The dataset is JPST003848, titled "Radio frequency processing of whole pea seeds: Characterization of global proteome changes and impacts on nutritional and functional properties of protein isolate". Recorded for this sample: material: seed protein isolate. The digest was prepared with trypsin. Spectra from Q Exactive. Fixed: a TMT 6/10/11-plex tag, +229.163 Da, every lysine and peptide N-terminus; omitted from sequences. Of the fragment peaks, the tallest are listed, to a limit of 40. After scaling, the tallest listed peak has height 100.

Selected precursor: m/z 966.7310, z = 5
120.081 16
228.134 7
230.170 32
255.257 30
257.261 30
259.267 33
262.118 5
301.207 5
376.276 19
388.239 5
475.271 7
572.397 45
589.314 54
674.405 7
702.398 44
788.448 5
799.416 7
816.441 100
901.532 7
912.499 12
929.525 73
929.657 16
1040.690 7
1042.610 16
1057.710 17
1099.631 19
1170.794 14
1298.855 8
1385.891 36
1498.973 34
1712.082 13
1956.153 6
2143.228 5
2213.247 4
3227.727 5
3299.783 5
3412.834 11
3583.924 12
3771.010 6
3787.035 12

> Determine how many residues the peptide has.
The peptide has 38 residues.

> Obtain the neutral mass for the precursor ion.
The neutral mass is 4828.619 Da, from (m/z − 1.00728) × 5.

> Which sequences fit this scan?
ASSNLNLLGFGINAENNQRNFLAGEEDNVISQIQKPVK
Confidence: 99%
Runners-up: n/a

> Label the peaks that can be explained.
816.441 b6; 929.525 b7; 589.314 b4; 572.397 y3; 702.398 b5; 1385.891 y8; 1498.973 y9; 230.170 cleaved tag; 1099.631 b9; 376.276 y1; 1057.710 y5; 929.657 y4; 1042.610 b8; 120.081 F immonium; 1170.794 y6; 1712.082 y11; 3583.924 y28; 912.499 b7-NH3; 1298.855 y7; 799.416 b6-NH3; 1040.690 y5-NH3; 228.134 internal NL; 901.532 a7; 674.405 a5; 475.271 b3; 3771.010 y30-NH3; 1956.153 y13; 388.239 b2; 788.448 a6; 3299.783 y25; 301.207 b1; 262.118 internal NF; 2213.247 y16